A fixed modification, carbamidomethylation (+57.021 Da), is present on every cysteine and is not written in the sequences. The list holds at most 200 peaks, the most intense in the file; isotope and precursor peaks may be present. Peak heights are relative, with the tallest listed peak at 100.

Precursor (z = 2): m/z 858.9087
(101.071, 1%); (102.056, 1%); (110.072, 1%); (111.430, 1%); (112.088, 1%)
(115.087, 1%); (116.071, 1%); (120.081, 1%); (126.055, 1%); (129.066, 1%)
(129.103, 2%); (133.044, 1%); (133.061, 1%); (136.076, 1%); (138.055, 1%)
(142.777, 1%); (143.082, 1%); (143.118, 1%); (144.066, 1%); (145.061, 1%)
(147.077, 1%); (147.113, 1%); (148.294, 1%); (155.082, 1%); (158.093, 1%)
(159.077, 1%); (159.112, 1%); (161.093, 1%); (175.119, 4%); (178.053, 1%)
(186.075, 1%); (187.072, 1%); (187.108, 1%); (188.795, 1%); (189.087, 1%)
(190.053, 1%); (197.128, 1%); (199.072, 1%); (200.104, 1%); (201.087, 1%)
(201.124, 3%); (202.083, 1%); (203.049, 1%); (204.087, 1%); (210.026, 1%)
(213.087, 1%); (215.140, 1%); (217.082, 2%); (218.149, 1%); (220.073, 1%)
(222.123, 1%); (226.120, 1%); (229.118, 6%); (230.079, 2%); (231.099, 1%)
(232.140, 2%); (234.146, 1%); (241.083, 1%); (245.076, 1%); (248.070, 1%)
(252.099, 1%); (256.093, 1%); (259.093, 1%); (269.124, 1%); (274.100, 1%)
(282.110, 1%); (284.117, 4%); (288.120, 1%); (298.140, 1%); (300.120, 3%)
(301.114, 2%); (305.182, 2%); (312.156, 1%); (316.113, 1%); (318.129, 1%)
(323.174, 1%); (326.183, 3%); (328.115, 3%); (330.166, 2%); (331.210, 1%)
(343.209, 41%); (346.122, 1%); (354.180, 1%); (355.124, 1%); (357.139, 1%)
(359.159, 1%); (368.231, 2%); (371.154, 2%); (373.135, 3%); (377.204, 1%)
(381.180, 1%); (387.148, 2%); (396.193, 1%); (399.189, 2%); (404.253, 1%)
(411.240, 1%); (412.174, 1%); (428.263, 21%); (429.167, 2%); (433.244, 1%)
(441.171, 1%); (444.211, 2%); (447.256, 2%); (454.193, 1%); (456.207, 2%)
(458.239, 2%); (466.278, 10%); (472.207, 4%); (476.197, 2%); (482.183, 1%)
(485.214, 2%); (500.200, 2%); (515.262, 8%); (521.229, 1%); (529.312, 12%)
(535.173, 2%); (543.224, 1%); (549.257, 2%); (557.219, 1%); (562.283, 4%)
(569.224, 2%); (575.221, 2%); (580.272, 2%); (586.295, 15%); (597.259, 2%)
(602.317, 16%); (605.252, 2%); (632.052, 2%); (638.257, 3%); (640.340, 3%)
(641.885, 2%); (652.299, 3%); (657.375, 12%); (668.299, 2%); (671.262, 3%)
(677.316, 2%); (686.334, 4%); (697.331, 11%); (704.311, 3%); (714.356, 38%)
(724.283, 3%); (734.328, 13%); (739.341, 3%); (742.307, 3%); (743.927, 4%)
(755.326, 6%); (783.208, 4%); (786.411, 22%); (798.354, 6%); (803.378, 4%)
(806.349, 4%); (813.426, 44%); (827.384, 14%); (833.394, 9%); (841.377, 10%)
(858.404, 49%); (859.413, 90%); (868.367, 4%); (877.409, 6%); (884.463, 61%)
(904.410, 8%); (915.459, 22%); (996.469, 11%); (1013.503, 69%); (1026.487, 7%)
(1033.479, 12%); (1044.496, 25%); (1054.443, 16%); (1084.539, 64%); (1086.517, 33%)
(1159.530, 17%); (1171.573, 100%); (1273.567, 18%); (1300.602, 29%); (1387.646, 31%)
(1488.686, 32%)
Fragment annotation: 175.12 = y1 +R | 343.21 = y3 +PA | 458.24 = y4 +D | 515.26 = y5 +G | 586.30 = y6 +A | 714.36 = y7 +Q | 813.43 = y8 +V | 884.46 = y9 +A | 1013.50 = y10 +E | 1084.54 = y11 +A | 1171.57 = y12 +S | 1300.60 = y13 +E | 1387.65 = y14 +S | 1488.69 = y15 +T | 229.12 = b2 +VE | 330.17 = b3 +T | 704.31 = b7 | 158.09 = y1-NH3 | 326.18 = y3-NH3 | 697.33 = y7-NH3 | 996.47 = y10-NH3 | 312.16 = b3-H2O | 399.19 = b4-H2O | 201.12 = a2 | 129.07 = internal AG | 159.08 = internal SA | 161.09 = internal TS-CO | 189.09 = internal TS | 199.07 = internal SE-H2O | 200.10 = internal QA | 201.09 = internal AE | 213.09 = internal DP | 217.08 = internal SE | 231.10 = internal ET | 288.12 = internal ESA | 300.12 = internal ETS-H2O | 318.13 = internal ETS | 359.16 = internal SAEA | 101.07 = imm. Q | 102.06 = imm. E | 112.09 = imm. R-NH3
Likeliest peptide: VETSESAEAVQAGDPAR (0.99)
PTMs: none
Elemental formula: C69H113N21O30
Error: +3.9 ppm
Protein match: Regulator of chromosome condensation (RCC1) repeat-containing protein (BN1205_002780, B6KHC1)
Location: 338-354
Neutral mass: 1715.803 Da
Stretches of unproven order: V1-E2, P15-A16

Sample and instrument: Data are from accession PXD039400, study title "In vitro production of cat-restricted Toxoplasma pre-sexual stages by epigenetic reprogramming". The study covers Homo sapiens and Toxoplasma gondii RH. Sample conditions: strain: RH AP2XII-1 mAID / AP2XI-2 mAID; material: infected human foreskin fibroblast cells; genotype: AP2XII-1 and AP2XI-2 conditional double knockdown (auxin-inducible degron); treatment: indole-3-acetic acid (AP2 depletion); time: 48 h; medium: DMEM with 10% fetal bovine serum. Enzymatic digestion was performed using trypsin. MS instrument: Q Exactive HF.